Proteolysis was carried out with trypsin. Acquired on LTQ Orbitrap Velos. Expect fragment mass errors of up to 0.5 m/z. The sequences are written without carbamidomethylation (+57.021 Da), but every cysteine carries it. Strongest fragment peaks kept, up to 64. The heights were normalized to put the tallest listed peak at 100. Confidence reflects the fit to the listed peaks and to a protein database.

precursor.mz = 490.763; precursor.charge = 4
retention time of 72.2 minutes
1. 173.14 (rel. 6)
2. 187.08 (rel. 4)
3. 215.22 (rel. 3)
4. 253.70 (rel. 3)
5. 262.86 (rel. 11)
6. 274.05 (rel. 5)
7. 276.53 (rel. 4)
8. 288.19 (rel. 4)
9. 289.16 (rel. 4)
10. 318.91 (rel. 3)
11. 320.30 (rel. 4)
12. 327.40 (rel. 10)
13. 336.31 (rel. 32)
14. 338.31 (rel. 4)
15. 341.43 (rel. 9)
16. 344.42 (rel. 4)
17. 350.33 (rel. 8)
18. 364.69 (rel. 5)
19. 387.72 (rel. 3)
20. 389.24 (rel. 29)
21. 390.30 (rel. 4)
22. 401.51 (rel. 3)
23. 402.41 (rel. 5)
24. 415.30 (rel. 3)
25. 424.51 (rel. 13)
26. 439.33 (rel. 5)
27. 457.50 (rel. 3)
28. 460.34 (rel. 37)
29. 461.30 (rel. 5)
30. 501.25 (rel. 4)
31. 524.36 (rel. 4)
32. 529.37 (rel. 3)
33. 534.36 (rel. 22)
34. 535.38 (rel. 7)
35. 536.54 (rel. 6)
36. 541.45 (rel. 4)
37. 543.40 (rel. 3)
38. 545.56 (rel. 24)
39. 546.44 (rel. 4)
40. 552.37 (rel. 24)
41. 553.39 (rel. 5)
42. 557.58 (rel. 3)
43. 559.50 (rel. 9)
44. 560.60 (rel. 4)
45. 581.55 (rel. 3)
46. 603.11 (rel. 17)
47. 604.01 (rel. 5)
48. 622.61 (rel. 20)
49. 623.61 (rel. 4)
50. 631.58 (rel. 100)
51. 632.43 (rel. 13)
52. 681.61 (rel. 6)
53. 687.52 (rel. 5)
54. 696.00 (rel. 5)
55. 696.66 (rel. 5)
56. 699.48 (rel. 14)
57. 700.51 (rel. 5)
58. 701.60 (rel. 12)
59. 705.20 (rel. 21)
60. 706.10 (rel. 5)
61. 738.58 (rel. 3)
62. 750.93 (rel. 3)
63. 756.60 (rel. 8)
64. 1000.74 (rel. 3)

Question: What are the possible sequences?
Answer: SLHTLFGDELCKVATLR - very high, 99%

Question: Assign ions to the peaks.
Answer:
173.14	a2
320.30	b3-H2O
338.31	b3
341.43	b6-H2O(2+)
350.33	b6(2+)
389.24	y3
390.30	y3 M+1
424.51	y7(2+)
439.33	b4
460.34	y4
461.30	y4 M+1
534.36	b5-H2O
535.38	b5-H2O M+1
541.45	y5-H2O
545.56	y9(2+)
552.37	b5
553.39	b5 M+1
559.50	y5
560.60	y5 M+1
603.11	y10(2+)
622.61	y11-H2O(2+)
631.58	y11(2+)
687.52	y6
699.48	b6
700.51	b6 M+1
701.60	b12(2+)
705.20	y12(2+)
738.58	b7-H2O
750.93	b13(2+)
756.60	b7

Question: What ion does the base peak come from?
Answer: At m/z 631.58 the ion is y11(2+), which denotes the last 11 residues (GDELCKVATLR), charge 2+.

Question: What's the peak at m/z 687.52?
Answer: m/z 687.52 represents y6, namely the last 6 residues (KVATLR), charge 1+.